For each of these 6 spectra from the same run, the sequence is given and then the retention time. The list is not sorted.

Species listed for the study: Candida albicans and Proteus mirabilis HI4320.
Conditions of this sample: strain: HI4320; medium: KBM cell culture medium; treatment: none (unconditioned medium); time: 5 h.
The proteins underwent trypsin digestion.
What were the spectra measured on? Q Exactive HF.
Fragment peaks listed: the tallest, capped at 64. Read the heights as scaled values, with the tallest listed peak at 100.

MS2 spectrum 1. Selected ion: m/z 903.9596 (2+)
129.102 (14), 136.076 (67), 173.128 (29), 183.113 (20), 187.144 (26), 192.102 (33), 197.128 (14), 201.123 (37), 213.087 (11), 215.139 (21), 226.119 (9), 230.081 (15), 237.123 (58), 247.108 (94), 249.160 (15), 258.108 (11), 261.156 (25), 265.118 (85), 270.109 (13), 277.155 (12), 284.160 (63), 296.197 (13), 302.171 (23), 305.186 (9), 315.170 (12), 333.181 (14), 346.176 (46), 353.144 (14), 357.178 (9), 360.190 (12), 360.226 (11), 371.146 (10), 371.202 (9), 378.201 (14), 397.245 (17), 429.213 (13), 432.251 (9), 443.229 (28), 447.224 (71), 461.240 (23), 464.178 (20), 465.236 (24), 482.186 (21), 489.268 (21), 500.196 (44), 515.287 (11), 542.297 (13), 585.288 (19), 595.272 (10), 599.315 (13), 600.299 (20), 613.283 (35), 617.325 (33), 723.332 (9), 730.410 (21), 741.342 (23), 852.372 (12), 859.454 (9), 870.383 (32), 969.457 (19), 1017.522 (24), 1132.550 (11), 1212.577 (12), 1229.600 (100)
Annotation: 261.156 [y2+], 360.226 [y3+], 489.268 [y4+], 617.325 [y5+], 730.410 [y6+], 859.454 [y7+], 1017.522 [y9+], 1132.550 [y10+], 1229.600 [y11+], 265.118 [b2+], 465.236 [b4+], 129.102 [y1-H2O+], 599.315 [y5-H2O+], 600.299 [y5-NH3+], 1212.577 [y11-NH3+], 247.108 [b2-H2O+], 346.176 [b3-H2O+], 447.224 [b4-H2O+], 237.123 [a2+], 173.128 [TV-CO internal], 183.113 [TV-H2O internal], 187.144 [TL-CO internal], 197.128 [TL-H2O internal], 201.123 [TV internal], 213.087 [PD internal], 215.139 [TL internal], 258.108 [QE internal], 270.109 [PDG internal], 284.160 [TVT-H2O internal], 302.171 [TVT internal], 357.178 [QEV internal], 500.196 [PDGTE internal], 613.283 [PDGTEI internal], 136.076 [imm Y]
Sequence: YTVTLPDGTEIQEVNK
Confidence in the match: 0.99
tR = 103.1 min

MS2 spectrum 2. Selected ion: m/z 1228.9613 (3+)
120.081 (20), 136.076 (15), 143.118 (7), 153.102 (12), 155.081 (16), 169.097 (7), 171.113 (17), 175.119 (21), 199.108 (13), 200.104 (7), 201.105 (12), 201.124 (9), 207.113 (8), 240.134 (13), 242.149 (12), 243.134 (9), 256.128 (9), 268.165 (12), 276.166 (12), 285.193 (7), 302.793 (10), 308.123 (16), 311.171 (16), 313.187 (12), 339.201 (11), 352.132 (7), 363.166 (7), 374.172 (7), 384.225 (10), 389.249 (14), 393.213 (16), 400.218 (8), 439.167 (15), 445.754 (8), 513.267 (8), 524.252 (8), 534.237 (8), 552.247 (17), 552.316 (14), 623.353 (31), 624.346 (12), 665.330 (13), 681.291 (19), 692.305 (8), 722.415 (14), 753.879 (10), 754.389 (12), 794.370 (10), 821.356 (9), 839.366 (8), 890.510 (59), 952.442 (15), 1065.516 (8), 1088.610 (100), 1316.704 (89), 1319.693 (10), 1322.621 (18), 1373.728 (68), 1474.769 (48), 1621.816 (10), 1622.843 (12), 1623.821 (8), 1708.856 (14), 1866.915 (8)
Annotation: 175.119 [y1+], 276.166 [y2+], 389.249 [y3+], 552.316 [y4+], 623.353 [y5+], 722.415 [y6+], 890.510 [y8+], 445.754 [y8++], 1088.610 [y10+], 1316.704 [y12+], 1373.728 [y13+], 1474.769 [y14+], 1621.816 [y15+], 1708.856 [y16+], 1866.915 [y18+], 201.124 [b2+], 552.247 [b5+], 665.330 [b6+], 794.370 [b7+], 952.442 [b9+], 1065.516 [b10+], 1322.621 [b13+], 1623.821 [y33-H2O++], 240.134 [b3-H2O+], 534.237 [b5-H2O+], 524.252 [a5+], 143.118 [GL-CO internal], 155.081 [GP internal], 169.097 [PA internal], 171.113 [GL internal], 199.108 [PT internal], 200.104 [AAG internal], 242.149 [AGL internal], 243.134 [LE internal], 256.128 [TGP internal], 268.165 [PAV internal], 308.123 [SGY internal], 313.187 [AGLA internal], 339.201 [PAVA internal], 352.132 [GYM internal], 374.172 [MLE internal], 439.167 [SGYM internal], 120.081 [imm F], 136.076 [imm Y]
Sequence: ISGYMLESALEAGLAAAGLSASFTGPMPTPAVAYLTR
Confidence in the match: 0.99
tR = 188.2 min

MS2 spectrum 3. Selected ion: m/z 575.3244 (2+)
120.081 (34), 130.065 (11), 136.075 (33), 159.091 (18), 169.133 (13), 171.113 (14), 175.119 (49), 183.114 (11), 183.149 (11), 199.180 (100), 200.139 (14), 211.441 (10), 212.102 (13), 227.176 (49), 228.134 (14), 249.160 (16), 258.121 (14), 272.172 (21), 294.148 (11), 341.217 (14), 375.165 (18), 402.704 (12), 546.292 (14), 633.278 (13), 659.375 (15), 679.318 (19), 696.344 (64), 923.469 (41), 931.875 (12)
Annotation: 175.119 [y1+], 696.344 [y5+], 923.469 [y7+], 227.176 [b2+], 341.217 [b3+], 679.318 [y5-NH3+], 199.180 [a2+], 200.139 [IN-CO internal], 212.102 [PN internal], 228.134 [IN internal], 375.165 [PNY internal], 120.081 [imm F], 136.075 [imm Y]
Sequence: IINLPNYFR
Confidence in the match: 0.98
tR = 111.9 min

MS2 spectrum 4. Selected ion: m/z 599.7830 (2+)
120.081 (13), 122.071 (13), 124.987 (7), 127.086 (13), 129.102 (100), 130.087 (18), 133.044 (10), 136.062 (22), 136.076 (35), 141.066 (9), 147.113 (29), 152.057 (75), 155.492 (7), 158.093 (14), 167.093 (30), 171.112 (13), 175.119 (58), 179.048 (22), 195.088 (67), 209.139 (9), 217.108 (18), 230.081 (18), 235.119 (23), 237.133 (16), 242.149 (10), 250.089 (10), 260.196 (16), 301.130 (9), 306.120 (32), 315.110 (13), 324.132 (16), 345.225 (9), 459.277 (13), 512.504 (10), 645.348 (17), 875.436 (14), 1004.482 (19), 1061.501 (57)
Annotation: 175.119 [y1+], 345.225 [y3+], 645.348 [y5+], 875.436 [y7+], 1004.482 [y8+], 1061.501 [y9+], 195.088 [b2+], 324.132 [b3+], 158.093 [y1-NH3+], 306.120 [b3-H2O+], 167.093 [a2+]
Sequence: HGETEWNVAR
Confidence in the match: 0.99
tR = 26.4 min

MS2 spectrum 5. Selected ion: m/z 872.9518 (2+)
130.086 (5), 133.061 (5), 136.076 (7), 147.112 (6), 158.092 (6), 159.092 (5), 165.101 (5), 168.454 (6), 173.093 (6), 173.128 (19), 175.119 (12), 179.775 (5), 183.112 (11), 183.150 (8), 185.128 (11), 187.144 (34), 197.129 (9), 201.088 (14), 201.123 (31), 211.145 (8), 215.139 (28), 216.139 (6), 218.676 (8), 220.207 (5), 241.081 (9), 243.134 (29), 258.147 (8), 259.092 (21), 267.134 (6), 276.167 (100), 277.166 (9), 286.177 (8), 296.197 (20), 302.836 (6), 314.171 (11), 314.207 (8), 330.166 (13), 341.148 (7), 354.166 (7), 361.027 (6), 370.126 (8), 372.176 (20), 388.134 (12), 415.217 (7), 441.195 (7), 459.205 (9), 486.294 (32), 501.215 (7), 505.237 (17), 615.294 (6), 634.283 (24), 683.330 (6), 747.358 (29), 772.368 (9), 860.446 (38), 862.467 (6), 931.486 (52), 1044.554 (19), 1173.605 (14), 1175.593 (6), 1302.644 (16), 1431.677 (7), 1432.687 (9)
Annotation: 175.119 [y1+], 276.167 [y2+], 505.237 [y4+], 634.283 [y5+], 747.358 [y6+], 860.446 [y7+], 931.486 [y8+], 1044.554 [y9+], 1173.605 [y10+], 1302.644 [y11+], 1431.677 [y12+], 201.123 [b2+], 314.207 [b3+], 158.092 [y1-NH3+], 183.112 [b2-H2O+], 296.197 [b3-H2O+], 683.330 [b6-H2O+], 173.128 [a2+], 185.128 [LA internal], 215.139 [LE-CO internal], 241.081 [EE-H2O internal], 243.134 [LE internal], 259.092 [EE internal], 314.171 [ELA internal], 330.166 [SLE internal], 354.166 [LEE-H2O internal], 370.126 [EEE-H2O internal], 372.176 [LEE internal], 388.134 [EEE internal], 459.205 [SLEE internal], 501.215 [LEEE internal], 216.139 [LE-CO internal iso1], 1432.687 [y12+ iso1]
Sequence: LSLEEELALLENDTR
Confidence in the match: 0.99
tR = 161.2 min

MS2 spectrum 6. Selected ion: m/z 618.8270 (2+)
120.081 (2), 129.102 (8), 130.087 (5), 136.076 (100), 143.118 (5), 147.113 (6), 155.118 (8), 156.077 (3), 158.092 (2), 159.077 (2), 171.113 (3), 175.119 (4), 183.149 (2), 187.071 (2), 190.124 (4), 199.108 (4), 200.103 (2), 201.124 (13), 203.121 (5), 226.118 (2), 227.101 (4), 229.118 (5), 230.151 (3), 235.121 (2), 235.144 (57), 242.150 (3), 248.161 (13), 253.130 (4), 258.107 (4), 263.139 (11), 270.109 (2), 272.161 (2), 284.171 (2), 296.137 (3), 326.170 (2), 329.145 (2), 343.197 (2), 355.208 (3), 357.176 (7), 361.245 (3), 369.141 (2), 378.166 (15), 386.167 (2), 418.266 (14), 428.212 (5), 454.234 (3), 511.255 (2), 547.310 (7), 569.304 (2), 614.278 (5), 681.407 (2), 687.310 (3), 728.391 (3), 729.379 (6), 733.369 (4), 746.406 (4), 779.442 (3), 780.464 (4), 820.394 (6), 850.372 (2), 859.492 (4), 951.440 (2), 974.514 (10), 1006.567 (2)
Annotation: 147.113 [y1+], 248.161 [y2+], 361.245 [y3+], 418.266 [y4+], 547.310 [y5+], 746.406 [y7+], 859.492 [y8+], 974.514 [y9+], 263.139 [b2+], 378.166 [b3+], 129.102 [y1-H2O+], 130.087 [y1-NH3+], 230.151 [y2-H2O+], 728.391 [y7-H2O+], 729.379 [y7-NH3+], 235.144 [a2+], 143.118 [GI-CO internal], 159.077 [EG-CO internal], 171.113 [GI internal], 187.071 [EG internal], 200.103 [QA internal], 201.124 [DI-CO internal], 229.118 [DI internal], 242.150 [IQ internal], 258.107 [AEG internal], 272.161 [GIT internal], 329.145 [QAE internal], 357.176 [DIQ internal], 386.167 [QAEG internal], 428.212 [DIQA internal], 136.076 [imm Y]
Sequence: YVDIQAEGITK
Confidence in the match: 0.99
tR = 52.6 min